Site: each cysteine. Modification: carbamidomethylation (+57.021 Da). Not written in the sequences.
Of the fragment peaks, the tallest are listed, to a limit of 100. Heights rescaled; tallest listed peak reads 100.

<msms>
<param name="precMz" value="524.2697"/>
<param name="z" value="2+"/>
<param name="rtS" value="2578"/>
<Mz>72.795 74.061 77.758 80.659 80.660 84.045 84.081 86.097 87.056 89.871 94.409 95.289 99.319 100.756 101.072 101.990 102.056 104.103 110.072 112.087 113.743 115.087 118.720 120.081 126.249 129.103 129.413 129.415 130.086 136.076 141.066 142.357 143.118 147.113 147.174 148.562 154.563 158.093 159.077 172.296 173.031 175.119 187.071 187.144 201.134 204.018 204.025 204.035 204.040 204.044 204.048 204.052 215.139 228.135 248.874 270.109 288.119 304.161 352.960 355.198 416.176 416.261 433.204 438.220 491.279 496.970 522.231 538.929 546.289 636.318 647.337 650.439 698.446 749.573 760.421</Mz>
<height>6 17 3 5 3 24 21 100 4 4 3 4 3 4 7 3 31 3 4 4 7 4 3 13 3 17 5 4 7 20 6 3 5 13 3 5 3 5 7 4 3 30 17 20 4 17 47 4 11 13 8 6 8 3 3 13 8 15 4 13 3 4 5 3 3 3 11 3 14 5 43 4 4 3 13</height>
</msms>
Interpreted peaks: {"74.061": "imm. T", "84.045": "imm. E-18", "86.097": "imm. L/I", "102.056": "imm. E", "112.087": "imm. R-17", "158.093": "y1-17", "159.077": "a2", "175.119": "y1", "187.071": "b2", "270.109": "b3-18", "288.119": "b3", "304.161": "y2", "416.176": "y3-17", "433.204": "y3", "546.289": "y4", "647.337": "y5", "760.421": "y6"}
Potential peptides: {"ADTLTIEER": "99%"}
PTMs: none; Chemical formula: C43H74N12O18; Theoretical neutral mass: 1046.5244 Da; Matched intensity: 46%; Precursor neutral mass: 1046.525 Da

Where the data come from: Protease for the digest: trypsin. The spectra were recorded on Q Exactive.